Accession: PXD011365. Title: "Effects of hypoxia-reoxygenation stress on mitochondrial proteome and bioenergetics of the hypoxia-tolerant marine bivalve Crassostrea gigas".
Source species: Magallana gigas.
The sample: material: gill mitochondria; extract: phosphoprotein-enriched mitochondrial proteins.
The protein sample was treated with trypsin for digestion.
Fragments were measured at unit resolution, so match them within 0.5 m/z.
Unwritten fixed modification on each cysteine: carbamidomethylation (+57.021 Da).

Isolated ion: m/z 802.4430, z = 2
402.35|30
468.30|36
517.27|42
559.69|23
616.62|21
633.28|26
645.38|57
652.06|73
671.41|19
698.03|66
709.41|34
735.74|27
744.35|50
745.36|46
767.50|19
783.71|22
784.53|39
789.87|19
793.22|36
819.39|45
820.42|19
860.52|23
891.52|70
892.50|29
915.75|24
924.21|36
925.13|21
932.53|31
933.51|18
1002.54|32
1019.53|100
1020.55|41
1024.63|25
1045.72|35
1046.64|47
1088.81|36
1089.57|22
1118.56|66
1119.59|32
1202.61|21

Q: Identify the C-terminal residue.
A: R = arginine.

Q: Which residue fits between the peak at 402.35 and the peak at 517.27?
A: A gap of 114.92 fits aspartate (D), residue mass 115.03.

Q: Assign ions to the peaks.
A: 402.35 is y3, 468.30 is b5-H2O, 517.27 is y4, 559.69 is y9^2, 616.62 is y10^2, 645.38 is y5, 652.06 is y11^2, 709.41 is y12^2, 744.35 is y6, 793.22 is parent-H2O^2, 860.52 is b8, 891.52 is y7, 892.50 is y7 M+1, 1019.53 is y8, 1020.55 is y8 M+1, 1118.56 is y9, 1119.59 is y9 M+1, 1202.61 is b11

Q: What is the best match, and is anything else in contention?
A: SVDALVQFVKDQVR
Confidence in the match: high

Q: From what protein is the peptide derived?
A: Thioredoxin domain-containing protein (A0A8W8KVI2), residues 128 to 141; the same sequence is also encoded elsewhere (other genes: 1).